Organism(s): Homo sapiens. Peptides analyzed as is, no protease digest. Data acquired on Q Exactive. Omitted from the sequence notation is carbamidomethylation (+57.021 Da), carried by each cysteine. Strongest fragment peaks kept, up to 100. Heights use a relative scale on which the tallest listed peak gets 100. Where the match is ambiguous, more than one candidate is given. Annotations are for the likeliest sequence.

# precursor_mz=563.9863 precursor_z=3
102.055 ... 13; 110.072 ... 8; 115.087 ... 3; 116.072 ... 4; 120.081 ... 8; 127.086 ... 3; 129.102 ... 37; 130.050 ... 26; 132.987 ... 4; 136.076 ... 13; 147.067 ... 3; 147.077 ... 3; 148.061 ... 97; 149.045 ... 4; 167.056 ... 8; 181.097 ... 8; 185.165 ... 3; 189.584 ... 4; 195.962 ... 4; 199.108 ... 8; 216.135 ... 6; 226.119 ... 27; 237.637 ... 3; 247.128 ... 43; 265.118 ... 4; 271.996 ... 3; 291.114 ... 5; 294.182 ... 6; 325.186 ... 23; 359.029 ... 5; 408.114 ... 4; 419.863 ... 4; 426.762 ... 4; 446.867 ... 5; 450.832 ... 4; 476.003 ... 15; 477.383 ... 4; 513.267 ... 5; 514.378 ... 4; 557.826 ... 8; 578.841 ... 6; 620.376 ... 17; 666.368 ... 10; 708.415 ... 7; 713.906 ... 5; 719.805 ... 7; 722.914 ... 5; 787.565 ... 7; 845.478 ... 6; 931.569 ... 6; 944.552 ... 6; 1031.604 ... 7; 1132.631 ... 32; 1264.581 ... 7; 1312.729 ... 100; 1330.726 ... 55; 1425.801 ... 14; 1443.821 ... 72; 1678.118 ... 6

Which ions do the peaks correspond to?
- y1 +E, 148.06
- y2 +V, 247.13
- b2 +YT, 265.12
- b5 +KKV, 620.38
- b7 +PQ, 845.48
- b8 +V, 944.55
- b9 +S, 1031.60
- b10 +T, 1132.63
- b12 +PT, 1330.73
- b13 +L, 1443.82
- y1-18, 130.05
- b10-18^2+, 557.83
- b12-18, 1312.73
- b13-18, 1425.80
- b13-17^2+, 713.91
- internal TP-18, 181.10
- internal TP, 199.11
- internal PQ, 226.12
- internal VPQ, 325.19
- internal PQVST, 513.27
- imm E, 102.06
- imm Y, 136.08

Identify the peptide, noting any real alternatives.
YTKKVPQVSTPTLVE
P(correct): 99%

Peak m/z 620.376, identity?
The peak at m/z 620.376 comes from b5, that is, the first 5 residues (YTKKV), charge 1+.

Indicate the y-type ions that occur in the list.
y1 and y2.

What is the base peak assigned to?
Peak m/z 1312.729 -> b12-18: the first 12 residues (YTKKVPQVSTPT), charge 1+ after loss of water.

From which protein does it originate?
Albumin (ALB, P02768), residues 435 to 449.